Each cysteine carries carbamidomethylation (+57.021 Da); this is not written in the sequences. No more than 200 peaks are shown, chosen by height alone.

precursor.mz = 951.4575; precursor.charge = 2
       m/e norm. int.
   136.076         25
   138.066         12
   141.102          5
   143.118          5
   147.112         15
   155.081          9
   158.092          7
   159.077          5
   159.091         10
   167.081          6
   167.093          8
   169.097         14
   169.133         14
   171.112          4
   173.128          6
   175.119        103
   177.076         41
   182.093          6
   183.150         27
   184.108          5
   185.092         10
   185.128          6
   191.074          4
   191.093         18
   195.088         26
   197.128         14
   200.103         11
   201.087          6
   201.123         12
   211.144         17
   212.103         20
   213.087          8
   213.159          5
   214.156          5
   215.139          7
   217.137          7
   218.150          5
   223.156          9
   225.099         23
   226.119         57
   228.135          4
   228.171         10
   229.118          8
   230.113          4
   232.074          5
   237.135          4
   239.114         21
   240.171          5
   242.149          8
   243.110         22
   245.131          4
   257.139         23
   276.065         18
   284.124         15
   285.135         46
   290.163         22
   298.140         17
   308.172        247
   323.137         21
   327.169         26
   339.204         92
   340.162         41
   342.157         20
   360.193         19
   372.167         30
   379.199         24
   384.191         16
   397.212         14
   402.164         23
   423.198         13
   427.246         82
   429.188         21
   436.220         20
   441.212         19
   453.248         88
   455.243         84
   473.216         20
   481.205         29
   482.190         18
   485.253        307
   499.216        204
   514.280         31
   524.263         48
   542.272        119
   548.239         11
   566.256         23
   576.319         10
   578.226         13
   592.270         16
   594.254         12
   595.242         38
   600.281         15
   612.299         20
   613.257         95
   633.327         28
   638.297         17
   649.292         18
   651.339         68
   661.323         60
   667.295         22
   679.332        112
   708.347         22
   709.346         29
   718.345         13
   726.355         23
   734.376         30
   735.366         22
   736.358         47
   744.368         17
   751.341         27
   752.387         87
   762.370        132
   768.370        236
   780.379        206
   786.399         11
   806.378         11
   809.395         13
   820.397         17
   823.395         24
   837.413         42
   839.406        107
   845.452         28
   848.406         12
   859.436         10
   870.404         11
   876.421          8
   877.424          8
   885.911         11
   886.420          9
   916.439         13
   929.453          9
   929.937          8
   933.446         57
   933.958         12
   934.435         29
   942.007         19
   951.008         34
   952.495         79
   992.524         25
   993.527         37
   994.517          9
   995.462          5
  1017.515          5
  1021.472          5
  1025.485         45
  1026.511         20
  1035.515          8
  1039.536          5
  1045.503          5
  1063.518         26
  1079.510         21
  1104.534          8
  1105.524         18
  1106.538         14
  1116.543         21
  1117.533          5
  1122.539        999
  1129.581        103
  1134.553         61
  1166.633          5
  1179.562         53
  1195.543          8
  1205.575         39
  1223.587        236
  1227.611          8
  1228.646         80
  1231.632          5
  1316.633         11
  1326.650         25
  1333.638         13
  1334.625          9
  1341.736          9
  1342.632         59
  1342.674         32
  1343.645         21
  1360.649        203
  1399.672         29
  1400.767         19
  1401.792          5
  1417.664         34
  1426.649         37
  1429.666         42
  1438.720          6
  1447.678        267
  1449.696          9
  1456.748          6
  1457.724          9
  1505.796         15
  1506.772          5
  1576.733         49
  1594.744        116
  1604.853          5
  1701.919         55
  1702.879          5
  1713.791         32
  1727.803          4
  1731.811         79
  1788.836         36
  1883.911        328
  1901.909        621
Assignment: IGHFSHTPWAPADYFR
Estimated probability: 99%
Alternative assignments: n/a
Mods: none
Elemental formula: C91H120N24O22
Precursor error: -0.2 ppm
Bonds covered: 13 of 15
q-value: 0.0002
From protein: Trehalose-phosphate synthase (otsA, A0ABY3Z2D3)
Protein positions: 176-191
Assignments: 1122.539 [y9], 1901.909 [parent], 485.253 [y3], 1447.678 [y12], 308.172 [b3], 768.370 [y6], 1223.587 [y10], 780.379 [b7], 1360.649 [y11], 762.370 [b7-H2O], 542.272 [b5], 1594.744 [y13], 679.332 [b6], 839.406 [y7], 175.119 [y1], 752.387 [a7], 455.243 [b4], 427.246 [a4], 1731.811 [y14], 651.339 [a6], 1134.553 [b10], 661.323 [b6-H2O], 1342.632 [y11-H2O], 1576.733 [y13-H2O], 524.263 [b5-H2O], 285.135 [int(HF)], 1025.485 [y8], 1429.666 [y12-H2O], 1205.575 [y10-H2O], 1788.836 [y15], 1417.664 [b13], 1713.791 [y14-H2O], 514.280 [a5], 372.167 [int(HFS)], 709.346 [b13++], 1399.672 [b13-H2O], 751.341 [y6-NH3], 1063.518 [b9], 195.088 [int(GH)], 136.076 [Y immonium], 225.099 [int(SH)], 257.139 [int(HF-CO)], 290.163 [b3-H2O], 239.114 [int(HT)], 429.188 [int(GHFS)], 1343.645 [y11-H2O 13C], 1116.543 [b10-H2O], 342.157 [int(GHF)], 473.216 [int(FSHT)], 612.299 [y10++], 1105.524 [y9-NH3], 638.297 [int(PWAPAD)], 284.124 [int(PAD)], 600.281 [y4], 169.097 [int(AP)], 423.198 [int(SHTP)], 594.254 [int(PADYF)], 885.911 [y15-H2O++], 159.091 [W immonium], 886.420 [y15-H2O++ 13C], 1104.534 [y9-H2O], 1035.515 [a9], 877.424 [b8], 167.093 [int(GH-CO)], 158.092 [y1-NH3], 143.118 [a2], 141.102 [int(AP-CO)], 1045.503 [b9-H2O], 1727.803 [b15], 171.112 [b2]

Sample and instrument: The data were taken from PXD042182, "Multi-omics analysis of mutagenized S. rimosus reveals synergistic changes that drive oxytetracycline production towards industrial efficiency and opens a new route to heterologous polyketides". Sample source (organism): Streptomyces rimosus subsp. rimosus. Cleavage enzyme: trypsin. What were the spectra measured on? Q Exactive HF. Fragments with a clear isotope pattern were recalculated as singly charged ions.